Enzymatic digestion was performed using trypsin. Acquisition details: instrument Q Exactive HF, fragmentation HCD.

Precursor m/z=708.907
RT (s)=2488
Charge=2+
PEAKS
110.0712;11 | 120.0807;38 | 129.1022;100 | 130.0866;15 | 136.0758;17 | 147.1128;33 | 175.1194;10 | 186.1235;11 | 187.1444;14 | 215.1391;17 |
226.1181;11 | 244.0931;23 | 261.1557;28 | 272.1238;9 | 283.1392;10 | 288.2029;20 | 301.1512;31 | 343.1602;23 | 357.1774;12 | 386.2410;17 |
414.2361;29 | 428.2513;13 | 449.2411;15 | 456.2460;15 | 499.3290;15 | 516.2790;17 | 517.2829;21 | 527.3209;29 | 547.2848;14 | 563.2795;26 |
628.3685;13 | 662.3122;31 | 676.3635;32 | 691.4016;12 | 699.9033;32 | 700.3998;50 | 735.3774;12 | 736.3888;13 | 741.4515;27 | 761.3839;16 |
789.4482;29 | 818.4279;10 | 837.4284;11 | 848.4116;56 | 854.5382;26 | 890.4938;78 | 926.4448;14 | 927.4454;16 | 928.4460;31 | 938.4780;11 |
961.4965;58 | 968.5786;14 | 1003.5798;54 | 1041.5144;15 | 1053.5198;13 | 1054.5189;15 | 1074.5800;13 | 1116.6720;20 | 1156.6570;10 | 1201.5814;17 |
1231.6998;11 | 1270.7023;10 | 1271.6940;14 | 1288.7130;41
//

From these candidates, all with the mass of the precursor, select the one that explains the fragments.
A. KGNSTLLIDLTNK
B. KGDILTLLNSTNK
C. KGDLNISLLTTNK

B.

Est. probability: 0.99
Identified fragments:
y1 147.11
y2 261.16
y4 449.24
y5 563.28
y6 676.36
y7 789.45
y8 890.49
y9 1003.58
y10 1116.67
y11 1231.70
y12 1288.71
b2 186.12
b3 301.15
b4 414.24
b5 527.32
b6 628.37
b7 741.45
b8 854.54
b9 968.58
b11 1156.66
b12 1270.70
y1-18 129.10
y1-17 130.09
y12-17 1271.69
b3-18 283.14
a4 386.24
precursor-18^2+ 699.90
precursor-17^2+ 700.40
int LT-28 187.14
int LT 215.14
int LLNS 428.25